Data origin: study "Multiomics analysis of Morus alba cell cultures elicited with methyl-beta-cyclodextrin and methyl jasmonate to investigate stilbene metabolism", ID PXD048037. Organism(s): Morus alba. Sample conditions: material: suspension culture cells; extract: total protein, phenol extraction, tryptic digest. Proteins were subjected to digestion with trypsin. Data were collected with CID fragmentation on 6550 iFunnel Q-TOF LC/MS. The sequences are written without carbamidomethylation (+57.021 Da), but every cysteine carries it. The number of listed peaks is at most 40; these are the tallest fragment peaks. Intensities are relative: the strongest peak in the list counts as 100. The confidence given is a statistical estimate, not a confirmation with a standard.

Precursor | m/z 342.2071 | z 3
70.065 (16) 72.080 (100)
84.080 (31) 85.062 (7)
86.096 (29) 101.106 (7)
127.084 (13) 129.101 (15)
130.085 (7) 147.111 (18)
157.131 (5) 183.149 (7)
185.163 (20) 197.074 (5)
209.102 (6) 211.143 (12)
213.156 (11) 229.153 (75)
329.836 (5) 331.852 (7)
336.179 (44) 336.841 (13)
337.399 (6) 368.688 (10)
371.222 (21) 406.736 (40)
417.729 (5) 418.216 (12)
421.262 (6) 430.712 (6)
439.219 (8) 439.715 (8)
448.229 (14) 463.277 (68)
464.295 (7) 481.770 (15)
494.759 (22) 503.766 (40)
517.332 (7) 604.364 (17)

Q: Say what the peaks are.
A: y1+ at 147.111; y5+ at 517.332; y6+ at 604.364; y7++ at 371.222; y8++ at 406.736; y9++ at 463.277; b2+ at 213.156; b4+ at 421.262; y1-H2O+ at 129.101; y1-NH3+ at 130.085; a2+ at 185.163; int AH at 209.102; Imm-V at 72.080; Imm-K-NH3 at 84.080; Imm-L/I at 86.096; Imm-K at 101.106

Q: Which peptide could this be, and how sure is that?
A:
* VLAHSGLSLK, 0.90

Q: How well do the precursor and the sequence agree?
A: m/z (calc) = 342.2098; error = -8.0 ppm.